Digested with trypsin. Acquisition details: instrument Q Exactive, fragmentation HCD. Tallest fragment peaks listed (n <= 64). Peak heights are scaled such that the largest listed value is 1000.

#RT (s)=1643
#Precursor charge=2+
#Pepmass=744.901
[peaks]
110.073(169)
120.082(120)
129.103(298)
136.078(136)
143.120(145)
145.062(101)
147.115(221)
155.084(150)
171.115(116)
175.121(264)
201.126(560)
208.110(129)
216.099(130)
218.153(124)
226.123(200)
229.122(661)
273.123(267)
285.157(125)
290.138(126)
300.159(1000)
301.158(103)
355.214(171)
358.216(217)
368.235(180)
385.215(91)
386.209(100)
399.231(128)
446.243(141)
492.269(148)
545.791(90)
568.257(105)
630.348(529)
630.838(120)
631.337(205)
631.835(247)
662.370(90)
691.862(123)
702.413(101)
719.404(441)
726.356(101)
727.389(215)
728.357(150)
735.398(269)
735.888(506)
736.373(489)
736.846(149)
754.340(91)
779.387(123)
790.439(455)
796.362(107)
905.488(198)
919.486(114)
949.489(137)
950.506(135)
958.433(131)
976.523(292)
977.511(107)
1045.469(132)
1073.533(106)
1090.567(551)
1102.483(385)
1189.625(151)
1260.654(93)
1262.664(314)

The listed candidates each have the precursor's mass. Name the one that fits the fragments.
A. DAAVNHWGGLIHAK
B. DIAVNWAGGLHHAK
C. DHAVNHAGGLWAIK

Option B, DIAVNWAGGLHHAK. Matching the b and y ions to the spectrum gives 3 for A, 16 for B and 1 for C.

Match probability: 0.99
Marked peaks: Imm-H = 110.073 | y1-H2O = 129.103 | int. AV-CO = 143.120 | y1 = 147.115 | int. AV = 171.115 | a2 = 201.126 | y2 = 218.153 | b2 = 229.122 | int. AVN = 285.157 | b3 = 300.159 | y3 = 355.214 | b4 = 399.231 | y4 = 492.269 | y10(2+) = 545.791 | y12(2+) = 630.838 | y6 = 662.370 | y7 = 719.404 | precursor-H2O(2+) = 735.888 | precursor-NH3(2+) = 736.373 | y8 = 790.439 | y9 = 976.523 | y10-NH3 = 1073.533 | y10 = 1090.567 | y11 = 1189.625 | y12 = 1260.654